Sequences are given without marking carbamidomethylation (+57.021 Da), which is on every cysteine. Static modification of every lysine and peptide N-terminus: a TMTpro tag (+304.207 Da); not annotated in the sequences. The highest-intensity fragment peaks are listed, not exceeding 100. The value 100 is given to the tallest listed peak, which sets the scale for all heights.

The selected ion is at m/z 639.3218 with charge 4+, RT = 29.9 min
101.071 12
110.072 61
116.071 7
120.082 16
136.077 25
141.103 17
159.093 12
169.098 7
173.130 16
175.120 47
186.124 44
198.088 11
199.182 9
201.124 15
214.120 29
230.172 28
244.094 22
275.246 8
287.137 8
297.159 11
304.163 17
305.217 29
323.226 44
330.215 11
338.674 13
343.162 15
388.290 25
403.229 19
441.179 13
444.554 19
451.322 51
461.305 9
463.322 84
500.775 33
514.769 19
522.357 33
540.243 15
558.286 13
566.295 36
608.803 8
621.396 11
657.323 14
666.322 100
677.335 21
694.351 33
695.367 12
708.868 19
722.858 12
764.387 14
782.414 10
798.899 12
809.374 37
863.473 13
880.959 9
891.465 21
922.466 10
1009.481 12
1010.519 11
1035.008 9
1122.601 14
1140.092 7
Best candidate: FQSSHHSTDITSLDQYVER
Certainty: almost certain, 99%
Close rivals: nothing close
Calculated monoisotopic mass: 2553.2420 Da
Error: +6.3 ppm
Share of listed intensity explained: 53%
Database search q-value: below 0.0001
Source protein: Endoplasmin (Hsp90b1, P08113)
Neutral mass: 2553.258 Da
Order not shown by the fragments: F1-H5
Annotated peaks:
* 175.12 = y_1
* 304.16 = y_2
* 403.23 = y_3
* 566.30 = y_4
* 694.35 = y_5
* 809.37 = y_6
* 922.47 = y_7
* 1009.48 = y_8
* 891.47 = b_5
* 514.77 = b_6++
* 558.29 = b_7++
* 608.80 = b_8++
* 666.32 = b_9++
* 444.55 = b_9+++
* 722.86 = b_10++
* 287.14 = y_2-NH3
* 677.34 = y_5-NH3
* 338.67 = y_5-H2O++
* 1010.52 = b_6-H2O
* 657.32 = b_9-H2O++
* 764.39 = b_11-H2O++
* 863.47 = a_5
* 173.13 = internal SL-CO
* 201.12 = internal SL
* 244.09 = internal DQ
* 101.07 = immonium Q
* 110.07 = immonium H
* 120.08 = immonium F
* 136.08 = immonium Y
* 305.22 = whole tag

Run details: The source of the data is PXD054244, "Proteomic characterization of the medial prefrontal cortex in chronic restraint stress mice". This sample is of Mus musculus origin. Sample details: material: medial prefrontal cortex. Protease used: trypsin. The mass spectrometer used for acquisition was Orbitrap Fusion Lumos.